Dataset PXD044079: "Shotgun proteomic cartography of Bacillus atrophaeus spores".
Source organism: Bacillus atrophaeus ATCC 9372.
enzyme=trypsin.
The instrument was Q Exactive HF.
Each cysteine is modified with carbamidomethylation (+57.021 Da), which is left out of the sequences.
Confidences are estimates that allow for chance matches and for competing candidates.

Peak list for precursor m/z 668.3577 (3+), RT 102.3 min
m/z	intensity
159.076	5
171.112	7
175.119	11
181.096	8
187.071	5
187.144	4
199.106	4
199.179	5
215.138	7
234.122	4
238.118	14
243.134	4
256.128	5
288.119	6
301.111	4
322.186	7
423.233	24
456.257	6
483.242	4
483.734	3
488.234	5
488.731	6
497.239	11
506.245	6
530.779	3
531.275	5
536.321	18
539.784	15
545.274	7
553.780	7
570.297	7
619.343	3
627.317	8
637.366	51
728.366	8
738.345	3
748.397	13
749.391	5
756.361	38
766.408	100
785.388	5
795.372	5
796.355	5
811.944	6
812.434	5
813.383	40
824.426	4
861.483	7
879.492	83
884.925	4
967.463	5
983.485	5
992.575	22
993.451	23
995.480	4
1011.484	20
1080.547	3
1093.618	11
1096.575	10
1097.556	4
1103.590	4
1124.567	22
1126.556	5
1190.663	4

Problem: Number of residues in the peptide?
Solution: 18 residues in total.

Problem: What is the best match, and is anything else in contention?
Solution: ERAVNGEGPTLIETLTFR
Estimated probability: 0.99

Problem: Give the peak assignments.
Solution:
GE-CO internal: 159.076
AV internal: 171.112
y1: 175.119
PT-H2O internal: 181.096
GE internal: 187.071
TL-CO internal: 187.144
PT internal: 199.106
TL internal: 215.138
GPT-H2O internal: 238.118
IE internal: 243.134
GPT internal: 256.128
NGE internal: 301.111
y2: 322.186
y3: 423.233
b4: 456.257
b10-H2O^2+: 497.239
b10^2+: 506.245
y4: 536.321
b11-H2O^2+: 553.780
b5: 570.297
b6: 627.317
y5: 637.366
a7: 728.366
b7-H2O: 738.345
y6-H2O: 748.397
b7: 756.361
y6: 766.408
a8: 785.388
b8-H2O: 795.372
b8-NH3: 796.355
b8: 813.383
y7-H2O: 861.483
y7: 879.492
a10: 983.485
y8: 992.575
b10: 1011.484
y9: 1093.618
a11: 1096.575
b11: 1124.567

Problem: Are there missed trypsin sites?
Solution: 1 found, after R2.